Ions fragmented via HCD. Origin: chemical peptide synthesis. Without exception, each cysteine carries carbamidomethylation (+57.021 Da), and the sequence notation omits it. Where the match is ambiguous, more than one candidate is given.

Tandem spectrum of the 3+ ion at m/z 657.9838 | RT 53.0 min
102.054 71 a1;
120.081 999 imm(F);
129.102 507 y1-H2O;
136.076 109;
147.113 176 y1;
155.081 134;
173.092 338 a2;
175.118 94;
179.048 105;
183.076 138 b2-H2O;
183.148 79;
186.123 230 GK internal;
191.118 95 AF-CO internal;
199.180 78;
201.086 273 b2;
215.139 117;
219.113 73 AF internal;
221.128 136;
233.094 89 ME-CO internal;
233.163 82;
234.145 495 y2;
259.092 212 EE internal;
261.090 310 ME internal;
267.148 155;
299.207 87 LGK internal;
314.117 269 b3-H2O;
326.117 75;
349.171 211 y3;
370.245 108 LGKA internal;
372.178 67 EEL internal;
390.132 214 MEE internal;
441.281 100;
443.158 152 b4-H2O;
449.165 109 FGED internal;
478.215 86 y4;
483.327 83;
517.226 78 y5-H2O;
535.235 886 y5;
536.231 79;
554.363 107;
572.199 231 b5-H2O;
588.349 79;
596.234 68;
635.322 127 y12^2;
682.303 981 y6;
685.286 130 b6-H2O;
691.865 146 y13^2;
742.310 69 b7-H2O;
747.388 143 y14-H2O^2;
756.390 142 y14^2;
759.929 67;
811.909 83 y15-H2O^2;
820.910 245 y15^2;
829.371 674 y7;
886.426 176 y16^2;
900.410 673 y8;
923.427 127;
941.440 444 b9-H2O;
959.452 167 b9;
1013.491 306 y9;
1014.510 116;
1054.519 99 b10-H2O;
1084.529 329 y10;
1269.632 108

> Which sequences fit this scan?
EAMEELGKALAFFGEDSK
Confidence: 0.99
Other possibilities: none close

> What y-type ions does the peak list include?
y1, y2, y3, y4, y5, y6, y7, y8, y9, y10, y12, y13, y14, y15 and y16.

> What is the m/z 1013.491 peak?
The peak at m/z 1013.491 comes from y9, that is, the last 9 residues (LAFFGEDSK), charge 1+.

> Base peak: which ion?
At m/z 120.081 the ion is imm(F), which denotes the immonium ion of phenylalanine.